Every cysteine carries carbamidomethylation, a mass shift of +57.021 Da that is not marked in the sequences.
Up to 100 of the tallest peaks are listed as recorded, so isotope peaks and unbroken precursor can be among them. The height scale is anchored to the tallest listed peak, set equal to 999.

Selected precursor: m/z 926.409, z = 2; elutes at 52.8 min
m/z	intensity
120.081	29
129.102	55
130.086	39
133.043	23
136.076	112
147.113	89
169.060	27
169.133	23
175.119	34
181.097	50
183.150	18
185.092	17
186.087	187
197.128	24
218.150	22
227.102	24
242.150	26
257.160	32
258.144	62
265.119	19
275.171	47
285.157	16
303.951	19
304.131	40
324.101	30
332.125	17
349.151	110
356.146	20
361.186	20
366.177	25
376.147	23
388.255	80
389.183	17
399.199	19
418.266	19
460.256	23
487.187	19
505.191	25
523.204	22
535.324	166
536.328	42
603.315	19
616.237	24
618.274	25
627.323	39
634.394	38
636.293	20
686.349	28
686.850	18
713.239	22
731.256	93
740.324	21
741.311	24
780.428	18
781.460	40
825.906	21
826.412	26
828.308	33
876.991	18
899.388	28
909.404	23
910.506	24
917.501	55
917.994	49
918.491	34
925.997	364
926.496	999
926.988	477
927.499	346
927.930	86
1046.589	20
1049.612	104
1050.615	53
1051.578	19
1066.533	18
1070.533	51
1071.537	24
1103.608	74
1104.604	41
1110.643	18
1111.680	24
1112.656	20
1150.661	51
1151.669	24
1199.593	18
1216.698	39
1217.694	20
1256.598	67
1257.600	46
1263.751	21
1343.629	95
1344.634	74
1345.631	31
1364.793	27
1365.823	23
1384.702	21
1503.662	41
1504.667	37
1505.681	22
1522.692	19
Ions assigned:
147.113 → y1
275.171 → y2
388.255 → y3
535.324 → y4
634.394 → y5
781.460 → y6
910.506 → y7
1070.533 → y8
1256.598 → y10
1343.629 → y11
1503.662 → y12
186.087 → b2
349.151 → b3
129.102 → y1-H2O
130.086 → y1-NH3
257.160 → y2-H2O
258.144 → y2-NH3
169.060 → b2-NH3
332.125 → b3-NH3
242.150 → int(LQ)
324.101 → int(YC)
120.081 → imm(F)
133.043 → imm(C(cam))
136.076 → imm(Y)
536.328 → y4 13C
1071.537 → y8 13C
1257.600 → y10 13C
1344.634 → y11 13C
1345.631 → y11 13C2
1504.667 → y12 13C
1505.681 → y12 13C2
Sequences that fit:
1) ANYCSGECEFVFLQK (very strong)
Mods: only the fixed ones | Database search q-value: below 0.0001 | Protein: Growth/differentiation factor 8 (MSTN, O14793) | Precursor neutral mass: 1850.803 Da | Order taken from the database: A1-N2, G6-E7

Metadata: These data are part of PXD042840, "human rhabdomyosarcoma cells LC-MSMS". The sample was obtained from Homo sapiens. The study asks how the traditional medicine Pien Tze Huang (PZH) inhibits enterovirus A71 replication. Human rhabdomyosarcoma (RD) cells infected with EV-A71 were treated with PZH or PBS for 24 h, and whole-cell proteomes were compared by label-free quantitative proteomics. Sample conditions: strain: RD cell line; EV-A71 strain H; material: cells; medium: DMEM with 2% FBS; treatment: EV-A71 infection + Pien Tze Huang; dose: 20 µg/mL Pien Tze Huang; MOI 0.01; time: 24 h. Enzyme: trypsin. Instrument: Q Exactive HF; fragmentation: HCD.